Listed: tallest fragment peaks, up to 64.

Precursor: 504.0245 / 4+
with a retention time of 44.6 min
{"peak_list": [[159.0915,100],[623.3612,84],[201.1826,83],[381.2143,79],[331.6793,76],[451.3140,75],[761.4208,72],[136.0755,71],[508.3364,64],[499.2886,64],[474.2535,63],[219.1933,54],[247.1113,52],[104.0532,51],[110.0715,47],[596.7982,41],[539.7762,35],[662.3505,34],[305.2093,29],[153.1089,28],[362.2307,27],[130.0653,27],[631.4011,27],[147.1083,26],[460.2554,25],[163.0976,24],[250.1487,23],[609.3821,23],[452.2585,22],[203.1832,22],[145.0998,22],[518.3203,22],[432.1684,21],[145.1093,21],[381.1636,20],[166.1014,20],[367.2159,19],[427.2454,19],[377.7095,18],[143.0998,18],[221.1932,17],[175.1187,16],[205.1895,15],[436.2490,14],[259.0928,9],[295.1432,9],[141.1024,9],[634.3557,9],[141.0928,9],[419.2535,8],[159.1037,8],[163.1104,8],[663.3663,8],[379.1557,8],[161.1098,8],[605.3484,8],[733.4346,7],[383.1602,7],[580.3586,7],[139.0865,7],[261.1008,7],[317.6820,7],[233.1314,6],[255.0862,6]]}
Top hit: [iTRAQ8plex]-GHYVWMNVVDGK[iTRAQ8plex] (prob. 99%)
Modifications: an iTRAQ 8-plex tag on the N-terminus and an iTRAQ 8-plex tag on K12
Calculated monoisotopic mass: 2012.0763 Da
Precursor error: -3.7 ppm
Explained intensity: 57%
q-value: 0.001
Protein match: Uncharacterized protein (PCOR1329_LOCUS66404, A0ABN9WGU6)
Position in protein: 397-408
Stretches of unproven order: none
Identified fragments: Imm-W (159.0915), y3 (623.3612), b4 2+ (381.2143), b3 2+ (331.6793), y1 (451.3140), b4 (761.4208), Imm-Y (136.0755), y2 (508.3364), b2 (499.2886), b5 2+ (474.2535), Imm-M (104.0532), Imm-H (110.0715), b7 2+ (596.7982), b6 2+ (539.7762), b3 (662.3505), whole tag (305.2093), b1 (362.2307), b2 2+ (250.1487), internal WMN (432.1684), a3 (634.3557), y3-H2O (605.3484)

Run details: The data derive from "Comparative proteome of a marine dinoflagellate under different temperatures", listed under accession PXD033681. Species of origin: Prorocentrum donghaiense. Recorded for this sample: material: cells; medium: K medium in filtered seawater (30 psu); itraq mix: 19, 22, 25 and 28 °C, two biological replicates each. enzyme=trypsin. Acquired on Q Exactive with HCD.